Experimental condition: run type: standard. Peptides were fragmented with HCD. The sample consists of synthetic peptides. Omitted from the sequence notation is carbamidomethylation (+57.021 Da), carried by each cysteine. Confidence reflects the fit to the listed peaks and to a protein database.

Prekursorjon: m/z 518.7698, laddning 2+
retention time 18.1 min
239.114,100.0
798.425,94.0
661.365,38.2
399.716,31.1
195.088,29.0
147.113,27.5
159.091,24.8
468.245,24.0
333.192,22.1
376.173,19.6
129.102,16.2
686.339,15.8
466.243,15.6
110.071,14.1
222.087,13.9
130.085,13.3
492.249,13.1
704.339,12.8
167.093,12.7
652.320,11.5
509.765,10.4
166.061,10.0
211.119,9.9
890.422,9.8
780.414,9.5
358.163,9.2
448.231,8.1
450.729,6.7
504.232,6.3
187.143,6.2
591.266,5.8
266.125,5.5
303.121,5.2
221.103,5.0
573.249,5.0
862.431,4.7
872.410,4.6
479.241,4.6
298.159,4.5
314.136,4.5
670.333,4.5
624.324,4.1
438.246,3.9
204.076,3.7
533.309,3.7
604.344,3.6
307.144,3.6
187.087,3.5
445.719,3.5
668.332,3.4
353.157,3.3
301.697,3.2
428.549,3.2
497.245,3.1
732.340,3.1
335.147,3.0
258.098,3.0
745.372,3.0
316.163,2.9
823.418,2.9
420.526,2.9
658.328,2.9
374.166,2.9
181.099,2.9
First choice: THHGASLWK (confidence 0.99)
PTMs: none
Monoisotopic mass: 1035.5250 Da
Matched intensity: 78%
Residues the ladder does not order: none
Peak annotations:
mz,ion
147.11,y1
333.19,y2
533.31,y4
604.34,y5
661.37,y6
798.43,y7
399.72,y7²⁺
468.25,y8²⁺
239.11,b2
376.17,b3
504.23,b5
591.27,b6
704.34,b7
890.42,b8
445.72,b8²⁺
129.10,y1-H2O
130.09,y1-NH3
316.16,y2-NH3
780.41,y7-H2O
221.10,b2-H2O
358.16,b3-H2O
573.25,b6-H2O
686.34,b7-H2O
872.41,b8-H2O
211.12,a2
862.43,a8
509.77,precursor-H2O²⁺
167.09,int HG-CO
195.09,int HG
266.13,int HGA
353.16,int HGAS
110.07,immonium H
159.09,immonium W